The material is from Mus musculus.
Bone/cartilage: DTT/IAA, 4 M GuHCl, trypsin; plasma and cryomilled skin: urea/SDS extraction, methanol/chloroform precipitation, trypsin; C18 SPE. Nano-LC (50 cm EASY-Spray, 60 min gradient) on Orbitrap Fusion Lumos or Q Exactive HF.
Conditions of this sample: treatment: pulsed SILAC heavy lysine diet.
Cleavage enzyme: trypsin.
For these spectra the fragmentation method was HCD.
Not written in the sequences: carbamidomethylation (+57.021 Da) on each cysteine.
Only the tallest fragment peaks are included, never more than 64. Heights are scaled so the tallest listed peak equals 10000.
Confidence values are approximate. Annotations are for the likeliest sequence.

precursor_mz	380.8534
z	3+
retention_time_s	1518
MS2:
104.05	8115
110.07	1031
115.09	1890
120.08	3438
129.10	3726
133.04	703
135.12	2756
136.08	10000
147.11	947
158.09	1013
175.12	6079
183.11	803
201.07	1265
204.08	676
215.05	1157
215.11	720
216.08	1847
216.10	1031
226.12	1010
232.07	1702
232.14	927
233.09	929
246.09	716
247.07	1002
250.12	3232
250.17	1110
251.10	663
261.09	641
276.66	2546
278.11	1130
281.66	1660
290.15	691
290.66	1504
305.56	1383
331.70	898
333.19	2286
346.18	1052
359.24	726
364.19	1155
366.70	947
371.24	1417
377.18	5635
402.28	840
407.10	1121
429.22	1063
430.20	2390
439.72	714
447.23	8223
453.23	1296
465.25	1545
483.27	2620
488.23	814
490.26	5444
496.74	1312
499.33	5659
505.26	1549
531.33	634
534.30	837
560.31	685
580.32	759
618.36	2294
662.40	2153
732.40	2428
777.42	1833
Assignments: 175.12 is y1+, 290.15 is y2+, 377.18 is y3+, 490.26 is y4+, 618.36 is y5+, 732.40 is y6+, 366.70 is y6++, 505.26 is y8++, 246.09 is b2+, 158.09 is y1-NH3+, 439.72 is y7-NH3++, 496.74 is y8-NH3++, 104.05 is immonium M, 136.08 is immonium Y
Candidate sequences:
1) MNYNKLSDR, probability 99%
Mods: none
Chemical formula: C47H77N15O16S
Share of listed intensity explained: 37%
Source protein: Prolargin (Prelp, Q9JK53)
Residues: 269-277
Order not fixed by the main ion series: none